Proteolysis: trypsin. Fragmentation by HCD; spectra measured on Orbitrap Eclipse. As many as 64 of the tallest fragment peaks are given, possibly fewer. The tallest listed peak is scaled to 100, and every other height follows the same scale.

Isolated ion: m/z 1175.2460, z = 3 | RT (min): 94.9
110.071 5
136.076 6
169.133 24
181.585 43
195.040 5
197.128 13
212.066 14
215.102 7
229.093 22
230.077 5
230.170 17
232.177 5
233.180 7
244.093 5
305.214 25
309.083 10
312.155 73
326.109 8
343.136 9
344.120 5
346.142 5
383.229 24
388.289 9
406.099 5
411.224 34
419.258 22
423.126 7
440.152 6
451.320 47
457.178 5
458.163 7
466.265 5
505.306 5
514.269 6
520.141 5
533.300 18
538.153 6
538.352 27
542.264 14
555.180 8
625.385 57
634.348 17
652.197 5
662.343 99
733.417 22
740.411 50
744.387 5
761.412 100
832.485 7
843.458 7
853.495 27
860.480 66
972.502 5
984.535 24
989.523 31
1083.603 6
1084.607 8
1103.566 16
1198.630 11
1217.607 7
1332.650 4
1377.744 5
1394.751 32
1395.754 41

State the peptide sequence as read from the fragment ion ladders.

Given a precursor m/z of 1175.2460 and a charge of 3+, the neutral mass equals 3522.716 Da.

The y series is read from the C-terminus and starts from water plus a proton (19.018):
y1 451.320: +432.302 = K(+304.21)
y2 538.352: +87.032 = S
y3 625.385: +87.033 = S
y4 740.411: +115.026 = D
y5 853.495: +113.084 = L/I
y6 984.535: +131.040 = M
y7 1083.603: +99.068 = V
y8 1198.630: +115.027 = D
y10 1394.751: +196.121 = perhaps P + V (order unknown)
From the final y ion to the full peptide (MH+): 2128.97 = an unread stretch

b-ion ladder, read starting at the N-terminus, from a single proton (1.007):
b1 419.258: +418.251 = N with the terminal +304.21
b2 533.300: +114.042 = N
b3 662.343: +129.043 = E
b4 761.412: +99.069 = V
b5 860.480: +99.068 = V
b6 989.523: +129.043 = E
b7 1103.566: +114.043 = N
b8 1217.607: +114.041 = N

The complement of y 1394.751 lies 912.37 from b 1217.607: an unread stretch

Putting the steps together: (tmtpro)-NNEVVENN[912.37][196.121]DVMLDSSK(tmtpro). This is not a full sequence. L stands for leucine or isoleucine, which have the same mass.

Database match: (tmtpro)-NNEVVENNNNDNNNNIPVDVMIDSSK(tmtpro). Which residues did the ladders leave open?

912.37 Da is NNDNNNNI, whose residues add up to 912.369.
196.121 Da is PV, whose residues add up to 196.121.
Calculated mass 3522.714 Da; observed 3522.716 Da.

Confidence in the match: 0.99
Fragment ions:
169.133  int PV-CO
197.128  int PV
215.102  int VD
229.093  int NN
230.077  int ND
244.093  int NE
305.214  intact tag
312.155  int PVD
343.136  int NNN
344.120  int NND
346.142  int DVM
411.224  int PVDV
419.258  b1
451.320  y1
457.178  int NNNN
458.163  int NNND
505.306  a2
533.300  b2
538.352  y2
542.264  int PVDVM
625.385  y3
634.348  a3
662.343  b3
733.417  a4
740.411  y4
744.387  b4-NH3
761.412  b4
832.485  a5
843.458  b5-NH3
853.495  y5
860.480  b5
972.502  b6-NH3
984.535  y6
989.523  b6
1083.603  y7
1103.566  b7
1198.630  y8
1217.607  b8
1394.751  y10
1395.754  y10 M+1